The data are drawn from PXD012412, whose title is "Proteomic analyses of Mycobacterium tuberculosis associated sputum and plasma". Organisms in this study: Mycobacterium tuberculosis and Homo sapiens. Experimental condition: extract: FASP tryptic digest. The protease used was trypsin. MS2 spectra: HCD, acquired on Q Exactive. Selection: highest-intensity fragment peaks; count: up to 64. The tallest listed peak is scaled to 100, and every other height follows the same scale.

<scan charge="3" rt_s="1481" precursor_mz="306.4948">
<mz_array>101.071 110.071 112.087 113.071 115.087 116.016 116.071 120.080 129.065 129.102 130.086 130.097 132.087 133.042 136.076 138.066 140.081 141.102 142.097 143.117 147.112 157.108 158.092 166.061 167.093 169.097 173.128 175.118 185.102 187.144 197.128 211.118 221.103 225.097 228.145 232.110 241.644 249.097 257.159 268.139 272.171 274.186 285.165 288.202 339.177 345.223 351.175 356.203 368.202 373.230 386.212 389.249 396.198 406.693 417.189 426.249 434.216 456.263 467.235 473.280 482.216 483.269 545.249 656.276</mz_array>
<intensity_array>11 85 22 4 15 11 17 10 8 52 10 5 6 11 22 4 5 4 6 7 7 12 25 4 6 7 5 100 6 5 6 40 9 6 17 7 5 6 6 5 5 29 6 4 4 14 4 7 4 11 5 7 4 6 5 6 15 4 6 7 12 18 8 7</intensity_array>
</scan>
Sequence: ARQQC(+57.02)VR 99%
Molecular formula: C35H64N16O11S
Calculated mass: 916.4661 Da
Cleavages seen: 5 of 6
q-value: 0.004
Protein: Keratin, type II cytoskeletal 4 (KRT4, P19013)
Organism: Homo sapiens
Termini: one end was not made by the enzyme
Order not shown by the fragments: A1-R2
Fragment ions: 101.071 immonium Q | 112.087 immonium R-NH3 | 133.042 immonium C(cam) | 157.108 y1-H2O | 158.092 y1-NH3 | 175.118 y1 | 211.118 b2-NH3 | 228.145 b2 | 257.159 y2-NH3 | 274.186 y2 | 339.177 b3-NH3 | 356.203 b3 | 417.189 y3-NH3 | 434.216 y3 | 467.235 b4-NH3 | 545.249 y4-NH3